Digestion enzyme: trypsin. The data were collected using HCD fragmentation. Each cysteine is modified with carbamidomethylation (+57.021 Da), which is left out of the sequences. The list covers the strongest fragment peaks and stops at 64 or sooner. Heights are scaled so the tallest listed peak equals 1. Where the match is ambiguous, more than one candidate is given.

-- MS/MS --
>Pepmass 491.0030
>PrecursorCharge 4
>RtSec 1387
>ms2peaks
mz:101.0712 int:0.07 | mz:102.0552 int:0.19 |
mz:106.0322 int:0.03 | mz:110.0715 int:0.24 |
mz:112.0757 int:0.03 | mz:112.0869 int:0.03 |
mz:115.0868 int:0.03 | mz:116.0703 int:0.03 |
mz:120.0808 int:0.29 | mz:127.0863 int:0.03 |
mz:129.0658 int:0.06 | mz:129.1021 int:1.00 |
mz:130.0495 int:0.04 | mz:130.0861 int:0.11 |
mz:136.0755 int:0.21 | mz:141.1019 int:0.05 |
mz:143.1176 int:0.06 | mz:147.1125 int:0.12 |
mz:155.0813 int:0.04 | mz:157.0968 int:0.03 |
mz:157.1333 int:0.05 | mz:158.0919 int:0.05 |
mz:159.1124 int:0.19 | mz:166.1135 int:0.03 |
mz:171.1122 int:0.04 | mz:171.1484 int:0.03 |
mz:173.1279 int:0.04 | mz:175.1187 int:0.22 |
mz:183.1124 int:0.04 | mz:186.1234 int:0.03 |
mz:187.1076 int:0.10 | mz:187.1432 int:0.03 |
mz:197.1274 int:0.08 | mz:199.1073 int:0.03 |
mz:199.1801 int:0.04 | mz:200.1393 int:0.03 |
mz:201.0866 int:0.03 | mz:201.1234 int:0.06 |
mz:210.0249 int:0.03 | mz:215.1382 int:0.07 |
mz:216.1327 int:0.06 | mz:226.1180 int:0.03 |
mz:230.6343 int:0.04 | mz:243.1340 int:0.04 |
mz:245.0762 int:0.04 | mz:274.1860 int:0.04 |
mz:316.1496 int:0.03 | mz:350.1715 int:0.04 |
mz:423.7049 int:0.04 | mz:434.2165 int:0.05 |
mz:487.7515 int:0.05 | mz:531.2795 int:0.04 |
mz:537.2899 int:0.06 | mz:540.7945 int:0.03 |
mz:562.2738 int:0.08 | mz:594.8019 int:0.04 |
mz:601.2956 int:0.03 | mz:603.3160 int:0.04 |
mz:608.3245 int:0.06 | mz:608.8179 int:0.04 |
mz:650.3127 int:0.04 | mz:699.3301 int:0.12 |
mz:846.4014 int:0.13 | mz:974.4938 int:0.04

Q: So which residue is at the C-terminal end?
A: Residue: arginine (R).

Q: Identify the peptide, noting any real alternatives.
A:
#1 SKSVELEDVKFHQCVR [secure]

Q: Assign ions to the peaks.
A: 120.0808 = imm(F); 110.0715 = imm(H); 175.1187 = y(1); 102.0552 = imm(E); 846.4014 = y(6); 699.3301 = y(5); 562.2738 = y(4); 101.0712 = imm(Q); 216.1327 = b(2); 537.2899 = y(8)++; 487.7515 = y(7)++; 158.0919 = y(1)-NH3; 434.2165 = y(3); 531.2795 = b(5); 594.8019 = y(9)++; 650.3127 = y(10)-H2O++; 974.4938 = y(7); 350.1715 = y(5)++; 423.7049 = y(6)++; 274.1860 = y(2); 316.1496 = SVE internal; 199.1073 = b(2)-NH3; 112.0869 = imm(R-NH3)

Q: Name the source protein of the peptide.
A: AP-1 complex subunit mu-1 (AP1M1, Q9BXS5), residues 228 to 243.

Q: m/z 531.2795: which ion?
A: The ion at m/z 531.2795 is b(5), corresponding to the first 5 residues (SKSVE), charge 1+.

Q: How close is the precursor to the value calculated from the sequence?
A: The calculated m/z comes out at 491.0032, for an error of -0.4 ppm.